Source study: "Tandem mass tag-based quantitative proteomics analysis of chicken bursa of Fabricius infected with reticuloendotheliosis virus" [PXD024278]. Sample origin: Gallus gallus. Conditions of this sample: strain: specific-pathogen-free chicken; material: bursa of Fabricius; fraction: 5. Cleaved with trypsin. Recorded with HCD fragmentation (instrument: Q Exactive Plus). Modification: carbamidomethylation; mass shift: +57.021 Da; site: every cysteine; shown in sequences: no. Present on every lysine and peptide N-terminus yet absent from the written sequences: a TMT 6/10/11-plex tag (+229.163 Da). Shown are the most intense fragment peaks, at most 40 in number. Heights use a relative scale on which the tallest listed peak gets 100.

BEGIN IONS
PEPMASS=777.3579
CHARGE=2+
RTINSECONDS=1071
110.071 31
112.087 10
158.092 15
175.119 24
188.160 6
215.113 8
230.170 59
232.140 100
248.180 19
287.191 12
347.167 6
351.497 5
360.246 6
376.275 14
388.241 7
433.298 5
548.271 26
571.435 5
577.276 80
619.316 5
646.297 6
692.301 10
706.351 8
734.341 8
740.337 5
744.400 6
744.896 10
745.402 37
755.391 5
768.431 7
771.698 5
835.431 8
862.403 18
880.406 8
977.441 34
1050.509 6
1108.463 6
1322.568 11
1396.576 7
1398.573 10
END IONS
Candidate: GTCWQN(+0.98)MVDGR
Match confidence: 99%
Elemental formula: C61[13C]4H101N18[15N]O21S2
Monoisotopic mass: 1552.6965 Da
Intensity explained: 68%
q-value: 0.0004
Protein match: Fibrillin-1 (FBN1, A0A8V0ZDK1)
Organism: Gallus gallus
Explained peaks:
175.119,y1
232.140,y2
347.167,y3
577.276,y5
692.301,y6
287.191,b1
388.241,b2
548.271,b3
734.341,b4
862.403,b5
977.441,b6
1108.463,b7
1322.568,b9
158.092,y1-NH3
215.113,y2-NH3
360.246,a2
706.351,a4
112.087,immonium R-NH3
230.170,cleaved tag